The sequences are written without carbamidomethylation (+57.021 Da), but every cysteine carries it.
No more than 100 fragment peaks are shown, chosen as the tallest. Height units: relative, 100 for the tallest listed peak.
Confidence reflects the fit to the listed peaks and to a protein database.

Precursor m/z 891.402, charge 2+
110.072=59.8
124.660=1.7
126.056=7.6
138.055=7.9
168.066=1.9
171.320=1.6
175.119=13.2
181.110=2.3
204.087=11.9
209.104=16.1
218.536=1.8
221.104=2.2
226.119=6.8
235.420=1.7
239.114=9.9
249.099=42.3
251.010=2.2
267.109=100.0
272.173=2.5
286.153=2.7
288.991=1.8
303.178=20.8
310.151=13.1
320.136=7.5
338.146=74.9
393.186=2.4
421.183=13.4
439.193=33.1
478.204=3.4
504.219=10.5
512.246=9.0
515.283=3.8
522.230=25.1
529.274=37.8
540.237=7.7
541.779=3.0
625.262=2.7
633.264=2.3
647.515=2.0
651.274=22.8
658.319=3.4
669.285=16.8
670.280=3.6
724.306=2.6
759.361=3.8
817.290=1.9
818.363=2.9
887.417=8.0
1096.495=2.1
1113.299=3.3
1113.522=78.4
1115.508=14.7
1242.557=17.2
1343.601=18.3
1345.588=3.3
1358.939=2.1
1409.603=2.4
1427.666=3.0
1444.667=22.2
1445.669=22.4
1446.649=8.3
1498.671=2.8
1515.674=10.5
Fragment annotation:
| m/z | ion |
|---|---|
| 110.072 | imm. H |
| 175.119 | y1 |
| 181.110 | HA-28 internal |
| 209.104 | HA internal |
| 239.114 | a2 |
| 249.099 | b2-18 |
| 267.109 | b2 |
| 286.153 | y2-17 |
| 303.178 | y2 |
| 310.151 | a3 |
| 320.136 | b3-18 |
| 338.146 | b3 |
| 421.183 | b4-18 |
| 439.193 | b4 |
| 512.246 | y4-17 |
| 522.230 | b5-18 |
| 529.274 | y4 |
| 540.237 | b5 |
| 651.274 | b6-18 |
| 658.319 | y5 |
| 669.285 | b6 |
| 759.361 | y6 |
| 818.363 | y14-17^2 |
| 887.417 | y7 |
| 1096.495 | y9-17 |
| 1113.522 | y9 |
| 1242.557 | y10 |
| 1343.601 | y11 |
| 1444.667 | y12 |
| 1445.669 | y12 M+1 |
| 1498.671 | y13-17 |
| 1515.674 | y13 |
Sequence: [Acetyl]-SHATTEPEQTEPEQR
How sure: 99%
Calculated monoisotopic mass: 1780.7864 Da | Matched intensity: 85% | Protein's organism: Homo sapiens | Order not fixed by the main ion series: S1-H2, P7-E8, P12-E13

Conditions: The sample was obtained from Homo sapiens. Sample details: run type: fraction series; material: post-mortem brain tissue; clinical group: dementia; fraction: ERLIC fraction 14. Protein cleavage by trypsin. Dissociation method: HCD.